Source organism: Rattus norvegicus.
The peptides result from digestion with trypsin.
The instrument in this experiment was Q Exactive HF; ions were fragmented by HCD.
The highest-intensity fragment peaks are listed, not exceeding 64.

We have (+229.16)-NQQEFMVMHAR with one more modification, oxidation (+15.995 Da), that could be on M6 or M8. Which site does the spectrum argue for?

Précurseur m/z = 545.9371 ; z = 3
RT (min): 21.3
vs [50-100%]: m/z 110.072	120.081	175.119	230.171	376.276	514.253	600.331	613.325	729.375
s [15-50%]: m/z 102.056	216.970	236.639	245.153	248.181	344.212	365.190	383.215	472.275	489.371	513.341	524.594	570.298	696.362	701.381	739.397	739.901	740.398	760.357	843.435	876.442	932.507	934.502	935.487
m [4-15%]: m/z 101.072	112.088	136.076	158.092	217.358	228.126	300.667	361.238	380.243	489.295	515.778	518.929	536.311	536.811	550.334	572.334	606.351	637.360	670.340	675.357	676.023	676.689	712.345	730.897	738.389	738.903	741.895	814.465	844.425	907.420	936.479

Judged by y4 at 514.253 and y5 at 613.325, the fit is to M6 and not to M8. (+229.16)-NQQEFM(+15.99)VMHAR, modified at M6.

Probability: 99%
Fragment assignments:
101.072 → imm Q
102.056 → imm E
110.072 → imm H
112.088 → imm R-NH3
120.081 → imm F
158.092 → y1-NH3
175.119 → y1
230.171 → cleaved tag
344.212 → b1
383.215 → y3
472.275 → b2
514.253 → y4
572.334 → a3
600.331 → b3
613.325 → y5
696.362 → y6-CH4SO
701.381 → a4
712.345 → b4-NH3
729.375 → b4
760.357 → y6
843.435 → y7-CH4SO
876.442 → b5
907.420 → y7